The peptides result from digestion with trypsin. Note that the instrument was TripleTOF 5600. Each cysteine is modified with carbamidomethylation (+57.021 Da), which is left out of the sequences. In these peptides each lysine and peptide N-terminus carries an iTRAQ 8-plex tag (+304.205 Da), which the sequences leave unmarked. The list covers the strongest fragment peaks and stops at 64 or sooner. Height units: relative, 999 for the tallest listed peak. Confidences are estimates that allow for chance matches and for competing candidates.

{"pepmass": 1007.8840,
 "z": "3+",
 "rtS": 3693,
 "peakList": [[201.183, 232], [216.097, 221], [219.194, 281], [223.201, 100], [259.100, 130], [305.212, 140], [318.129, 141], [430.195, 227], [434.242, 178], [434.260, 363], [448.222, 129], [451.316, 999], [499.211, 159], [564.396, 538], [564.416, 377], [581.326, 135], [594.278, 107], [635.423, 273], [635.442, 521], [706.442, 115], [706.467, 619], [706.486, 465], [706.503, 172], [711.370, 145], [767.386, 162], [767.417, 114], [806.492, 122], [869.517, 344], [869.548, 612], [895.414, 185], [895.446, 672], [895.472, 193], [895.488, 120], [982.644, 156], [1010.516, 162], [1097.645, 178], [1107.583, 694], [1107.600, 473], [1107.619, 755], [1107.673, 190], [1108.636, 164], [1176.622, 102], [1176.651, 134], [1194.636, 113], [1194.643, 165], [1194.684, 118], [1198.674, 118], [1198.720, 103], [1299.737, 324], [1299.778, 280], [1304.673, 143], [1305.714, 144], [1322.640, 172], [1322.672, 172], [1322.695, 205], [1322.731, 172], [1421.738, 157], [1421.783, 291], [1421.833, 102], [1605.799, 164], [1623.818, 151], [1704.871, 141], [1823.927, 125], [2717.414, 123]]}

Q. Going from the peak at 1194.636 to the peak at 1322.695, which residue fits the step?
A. Delta = 128.059; match: glutamine (Q) (residue mass 128.059).

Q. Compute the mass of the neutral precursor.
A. M = (m/z − 1.00728) × 3 = 3020.630 Da.

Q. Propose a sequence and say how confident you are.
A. EFGEQLVSQVDSVTTDLYAALK (confidence 0.99)

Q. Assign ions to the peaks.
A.
y(1) 451.316
y(2) 564.396
y(3) 635.442
y(4) 706.486
y(5) 869.548
y(7) 1097.645
y(8) 1198.720
y(9) 1299.737
b(1) 434.260
b(2) 581.326
b(4) 767.386
b(5) 895.446
b(7) 1107.600
b(8) 1194.636
b(9) 1322.695
b(10) 1421.738
b(12) 1623.818
b(14) 1823.927
b(8)-H2O 1176.622
b(9)-H2O 1304.673
b(12)-H2O 1605.799
b(13)-H2O 1704.871
SQ internal 216.097
TTD internal 318.129
SQVD internal 430.195
tag ion 305.212

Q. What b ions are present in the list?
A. b1, b2, b4, b5, b7, b8, b9, b10, b12 and b14.

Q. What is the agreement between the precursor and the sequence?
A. With a calculated m/z of 1007.8795, the error comes to +4.4 ppm.

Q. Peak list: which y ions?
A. y1, y2, y3, y4, y5, y7, y8 and y9.